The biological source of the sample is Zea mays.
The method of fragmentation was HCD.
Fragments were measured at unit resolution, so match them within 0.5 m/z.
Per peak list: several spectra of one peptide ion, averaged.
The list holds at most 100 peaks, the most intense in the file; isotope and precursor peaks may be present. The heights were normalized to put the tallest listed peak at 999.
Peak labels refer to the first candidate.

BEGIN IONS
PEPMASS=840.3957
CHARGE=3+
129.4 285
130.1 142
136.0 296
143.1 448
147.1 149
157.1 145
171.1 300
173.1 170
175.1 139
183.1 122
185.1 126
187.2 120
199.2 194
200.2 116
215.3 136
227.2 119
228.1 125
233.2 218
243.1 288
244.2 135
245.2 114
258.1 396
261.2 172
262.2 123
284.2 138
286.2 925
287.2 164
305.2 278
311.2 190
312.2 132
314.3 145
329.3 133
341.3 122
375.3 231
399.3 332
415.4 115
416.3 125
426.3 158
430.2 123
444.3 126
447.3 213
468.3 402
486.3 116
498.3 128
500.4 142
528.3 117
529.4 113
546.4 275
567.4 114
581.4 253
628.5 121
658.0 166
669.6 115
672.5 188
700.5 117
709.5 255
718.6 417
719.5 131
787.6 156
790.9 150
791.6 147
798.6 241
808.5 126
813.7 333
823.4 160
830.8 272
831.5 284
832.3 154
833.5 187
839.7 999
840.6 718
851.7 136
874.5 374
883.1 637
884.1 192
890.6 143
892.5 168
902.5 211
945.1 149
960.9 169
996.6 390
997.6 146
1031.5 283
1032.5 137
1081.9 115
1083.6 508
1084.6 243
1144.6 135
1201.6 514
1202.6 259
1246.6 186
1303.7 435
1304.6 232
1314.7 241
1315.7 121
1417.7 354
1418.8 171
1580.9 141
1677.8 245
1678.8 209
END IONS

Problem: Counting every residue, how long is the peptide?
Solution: 23 residues.

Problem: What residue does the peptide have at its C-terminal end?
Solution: Lysine, K.

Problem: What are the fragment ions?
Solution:
b3: 286.2
y15^2: 883.1
y9: 1083.6
y11: 1303.7
y6: 718.6
y4: 468.3
a3: 258.1
y8 or y18^2: 996.6
y12: 1417.7
b4: 399.3
Imm-Y: 136.0
y3: 305.2
y12^2: 709.5
y5: 581.4
y14: 1677.8
y9 isotope: 1084.6
y11 isotope: 1304.6
y14 isotope: 1678.8
y7: 833.5
y10: 1246.6
b2: 173.1
b17-H2O^2: 892.5
y13^2: 790.9
y1: 147.1
y1-NH3: 130.1
a5: 500.4
y13: 1580.9
y6 isotope: 719.5
y6-H2O or y12-H2O^2: 700.5
b5: 528.3

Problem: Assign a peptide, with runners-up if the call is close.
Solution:
* DGLLEAGVSPYNGYSYDHLYGTK (confident, 99%)

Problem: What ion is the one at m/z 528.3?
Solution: m/z 528.3: b5, the first 5 residues (DGLLE), charge 1+.

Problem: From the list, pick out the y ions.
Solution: y1, y3, y4, y5, y6, y7, y9, y10, y11, y12, y13, y14 and y15.